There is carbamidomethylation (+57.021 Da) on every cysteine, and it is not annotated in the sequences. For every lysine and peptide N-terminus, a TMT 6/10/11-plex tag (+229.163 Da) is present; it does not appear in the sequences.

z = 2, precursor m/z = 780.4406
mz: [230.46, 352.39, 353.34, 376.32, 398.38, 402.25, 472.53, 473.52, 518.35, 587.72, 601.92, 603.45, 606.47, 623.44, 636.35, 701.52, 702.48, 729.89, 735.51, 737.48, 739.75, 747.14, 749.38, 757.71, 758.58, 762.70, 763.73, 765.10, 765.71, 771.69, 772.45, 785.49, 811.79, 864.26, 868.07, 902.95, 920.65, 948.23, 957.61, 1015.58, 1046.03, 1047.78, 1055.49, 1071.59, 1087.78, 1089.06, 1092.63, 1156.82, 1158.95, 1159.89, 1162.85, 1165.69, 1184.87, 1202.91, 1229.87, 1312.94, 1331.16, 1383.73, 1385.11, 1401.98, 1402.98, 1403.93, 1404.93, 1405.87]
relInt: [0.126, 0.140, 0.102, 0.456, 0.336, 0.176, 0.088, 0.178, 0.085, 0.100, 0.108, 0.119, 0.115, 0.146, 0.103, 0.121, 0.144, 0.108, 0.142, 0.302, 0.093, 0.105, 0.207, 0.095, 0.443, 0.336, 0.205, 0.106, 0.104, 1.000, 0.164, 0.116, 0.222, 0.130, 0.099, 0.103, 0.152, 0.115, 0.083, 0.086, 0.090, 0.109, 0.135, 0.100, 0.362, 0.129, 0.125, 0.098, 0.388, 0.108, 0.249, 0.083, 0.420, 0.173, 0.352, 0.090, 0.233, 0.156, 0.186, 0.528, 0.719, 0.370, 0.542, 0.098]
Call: TAAYVNAIEK + a sodium ion in place of a proton (+21.982 Da) (site open)
Assignment confidence: 0.90
Source protein: Glutamate dehydrogenase 1, mitochondrial (Glud1, P26443)
Location: 536-545
Taxon: Mus musculus
Neutral mass: 1558.867 Da
Peak annotations:
| m/z | ion |
|---|---|
| 376.32 | y1+ +K |
| 1087.78 | y7+ |
| 1158.95 | y8+ +A |
| 1229.87 | y9+ +A |
| 402.25 | b2+ +TA |
| 473.52 | b3+ +A |
| 636.35 | b4+ +Y |
| 735.51 | b5+ +V |
| 920.65 | b7+ +NA |
| 1184.87 | b9+ +IE[+21.9819] |
| 623.44 | y3-NH3+ |
| 771.69 | parent-H2O++ |
| 1159.89 | y8+ isotope |

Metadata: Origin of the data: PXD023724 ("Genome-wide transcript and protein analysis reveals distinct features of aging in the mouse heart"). Sample from Mus musculus. Experimental condition: strain: Diversity Outbred; material: heart; mixed in run: 10 mice of ages 6, 12 and 18 months, both sexes. The peptides come from proteins digested with trypsin. MS instrument: Orbitrap Fusion | fragmentation: CID. Fragment m/z values are accurate only to about 0.5.